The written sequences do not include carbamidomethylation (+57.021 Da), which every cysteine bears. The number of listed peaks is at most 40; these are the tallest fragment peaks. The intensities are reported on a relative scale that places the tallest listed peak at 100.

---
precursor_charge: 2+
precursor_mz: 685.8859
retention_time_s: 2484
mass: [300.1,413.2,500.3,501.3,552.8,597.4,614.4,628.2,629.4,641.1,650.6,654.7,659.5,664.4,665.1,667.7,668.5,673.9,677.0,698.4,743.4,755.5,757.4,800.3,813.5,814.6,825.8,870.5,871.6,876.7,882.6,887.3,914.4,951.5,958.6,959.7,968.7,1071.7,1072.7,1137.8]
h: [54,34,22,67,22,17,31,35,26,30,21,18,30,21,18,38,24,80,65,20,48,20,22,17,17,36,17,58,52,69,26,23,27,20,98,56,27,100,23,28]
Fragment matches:
y5 501.3
y6 614.4
y7 743.4
y8 814.6
y10 958.6
y11 1071.7
b2 300.1
b3 413.2
b4 500.3
b7 757.4
b8 870.5
b11 1137.8
y6-NH3 597.4
p-H2O^2 677.0
y10+i 959.7
y11+i 1072.7
Top candidate: IWISGAELPAVSK [confident]
Mods: none
Share of listed intensity explained: 52%
Bonds covered: 8 of 12
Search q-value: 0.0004
Organism: Bacillus subtilis
Measured neutral mass: 1369.757 Da
Order not shown by the fragments: I1-W2, P9-V11, S12-K13

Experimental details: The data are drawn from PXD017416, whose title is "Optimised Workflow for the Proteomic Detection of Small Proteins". The sample under study is from Bacillus subtilis subsp. subtilis str. 168. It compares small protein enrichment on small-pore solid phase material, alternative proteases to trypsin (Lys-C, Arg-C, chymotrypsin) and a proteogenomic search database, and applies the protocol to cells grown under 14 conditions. Sample details: strain: 168 trp+; material: cells (intracellular proteins); extract: Lys-C digest; method: LTQ Orbitrap Elite, CID. Enzyme used for proteolysis: trypsin. Dissociation method: CID. Fragment tolerance: 0.5 m/z.